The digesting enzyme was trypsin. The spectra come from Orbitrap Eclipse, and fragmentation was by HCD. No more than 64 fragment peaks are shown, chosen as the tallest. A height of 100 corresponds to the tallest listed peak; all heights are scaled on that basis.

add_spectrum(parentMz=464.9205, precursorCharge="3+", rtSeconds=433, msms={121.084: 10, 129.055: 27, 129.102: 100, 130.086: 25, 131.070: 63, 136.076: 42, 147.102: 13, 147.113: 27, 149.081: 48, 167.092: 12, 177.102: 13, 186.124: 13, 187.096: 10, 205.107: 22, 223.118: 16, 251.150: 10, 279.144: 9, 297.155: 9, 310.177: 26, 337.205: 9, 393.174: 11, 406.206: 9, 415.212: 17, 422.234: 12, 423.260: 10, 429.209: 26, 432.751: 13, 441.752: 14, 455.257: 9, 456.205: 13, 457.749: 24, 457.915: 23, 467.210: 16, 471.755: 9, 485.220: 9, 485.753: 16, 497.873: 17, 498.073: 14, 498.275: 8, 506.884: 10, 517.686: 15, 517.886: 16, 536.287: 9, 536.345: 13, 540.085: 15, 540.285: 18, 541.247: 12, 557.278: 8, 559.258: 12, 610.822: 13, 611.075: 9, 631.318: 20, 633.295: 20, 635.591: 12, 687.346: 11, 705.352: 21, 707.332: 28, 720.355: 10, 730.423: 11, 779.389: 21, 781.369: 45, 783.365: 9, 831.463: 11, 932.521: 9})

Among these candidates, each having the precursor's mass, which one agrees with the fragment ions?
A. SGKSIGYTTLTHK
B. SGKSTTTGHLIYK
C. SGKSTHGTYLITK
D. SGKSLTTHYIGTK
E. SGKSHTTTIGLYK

Candidate B: SGKSTTTGHLIYK. For the b and y ions, the match counts are 1 for A, 10 for B, 2 for C, 1 for D and 4 for E.

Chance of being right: 99%
Ion assignments: 129.102: y1-H2O | 136.076: Y immonium | 147.113: y1 | 429.209: b9^2 | 310.177: y2 | 130.086: y1-NH3 | 485.753: b10^2 | 536.345: y4 | 730.423: y6 | 423.260: y3 | 720.355: b8 | 337.205: y5^2 | 932.521: y8